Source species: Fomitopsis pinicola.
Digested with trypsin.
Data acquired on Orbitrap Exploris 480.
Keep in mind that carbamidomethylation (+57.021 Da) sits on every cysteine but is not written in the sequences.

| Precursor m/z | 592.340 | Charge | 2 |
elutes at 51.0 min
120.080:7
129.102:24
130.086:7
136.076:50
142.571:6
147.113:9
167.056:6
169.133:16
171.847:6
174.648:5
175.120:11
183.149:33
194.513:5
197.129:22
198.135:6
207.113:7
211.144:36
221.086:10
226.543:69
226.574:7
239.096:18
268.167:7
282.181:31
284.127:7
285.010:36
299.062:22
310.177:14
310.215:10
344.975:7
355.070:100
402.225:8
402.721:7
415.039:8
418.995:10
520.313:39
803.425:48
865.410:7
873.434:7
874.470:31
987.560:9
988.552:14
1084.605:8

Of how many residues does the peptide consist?
Its length is 11 residues.

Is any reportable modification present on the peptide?
No reportable modification.

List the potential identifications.
VPLAPADPIYK
Est. probability: 0.99

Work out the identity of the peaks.
129.102	y1-H2O
130.086	y1-NH3
136.076	immonium Y
147.113	y1
169.133	a2
197.129	b2
198.135	b2 isotope
282.181	PLA internal
284.127	PAD internal
310.177	y2
310.215	b3
402.225	y7++
520.313	y4
803.425	y7
874.470	y8
987.560	y9
1084.605	y10

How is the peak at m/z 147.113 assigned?
The peak at m/z 147.113 is the ion y1, which here means the last residue (K), charge 1+.

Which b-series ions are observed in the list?
b2 and b3.